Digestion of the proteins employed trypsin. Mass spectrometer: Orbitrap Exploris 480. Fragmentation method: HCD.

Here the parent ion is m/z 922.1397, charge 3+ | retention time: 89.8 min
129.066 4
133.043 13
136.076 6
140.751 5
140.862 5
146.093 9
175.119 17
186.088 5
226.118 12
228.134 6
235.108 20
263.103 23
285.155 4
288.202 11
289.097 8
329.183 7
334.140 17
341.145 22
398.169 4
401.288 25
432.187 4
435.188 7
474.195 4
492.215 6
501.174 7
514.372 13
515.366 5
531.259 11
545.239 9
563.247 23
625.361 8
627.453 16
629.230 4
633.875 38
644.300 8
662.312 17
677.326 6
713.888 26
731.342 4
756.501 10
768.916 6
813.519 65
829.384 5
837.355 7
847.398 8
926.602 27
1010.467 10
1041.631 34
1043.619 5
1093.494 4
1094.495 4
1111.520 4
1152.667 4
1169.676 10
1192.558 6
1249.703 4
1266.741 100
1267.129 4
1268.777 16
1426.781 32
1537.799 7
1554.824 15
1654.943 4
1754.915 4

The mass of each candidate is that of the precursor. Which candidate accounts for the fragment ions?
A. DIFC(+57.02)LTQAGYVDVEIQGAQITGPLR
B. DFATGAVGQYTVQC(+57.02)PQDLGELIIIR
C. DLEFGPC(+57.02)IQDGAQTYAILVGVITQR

Option B: DFATGAVGQYTVQC(+57.02)PQDLGELIIIR.

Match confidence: high, 99%
Annotation: y11 at 1266.74, y7 at 813.52, y11²⁺ at 633.88, y9 at 1041.63, y12 at 1426.78, y8 at 926.60, y12²⁺ at 713.89, y3 at 401.29, b6 at 563.25, b2 at 263.10, int. PQD at 341.15, a2 at 235.11, b3 at 334.14, y1 at 175.12, b7 at 662.31, y5 at 627.45, y13 at 1554.82, y4 at 514.37, imm(C(cam)) at 133.04, int. PQ at 226.12, y2 at 288.20, y6 at 756.50, b10 at 1010.47, y10 at 1169.68, b6-H2O at 545.24, b9 at 847.40, int. QC(+57.02) at 289.10, y11-NH3²⁺ at 625.36, b7-H2O at 644.30, int. TVQ at 329.18, y13-NH3 at 1537.80, int. C(+57.02)PQD at 501.17, b4 at 435.19, y13-H2O²⁺ at 768.92, int. VQ at 228.13, b12-H2O at 1192.56, imm(Y) at 136.08, b5 at 492.22, b9-H2O at 829.38, int. GQ at 186.09, b5-H2O at 474.20, y10-NH3 at 1152.67, int. GA at 129.07, int. VGQ at 285.16, b11-NH3 at 1094.50, b11 at 1111.52, y11-NH3 at 1249.70, b11-H2O at 1093.49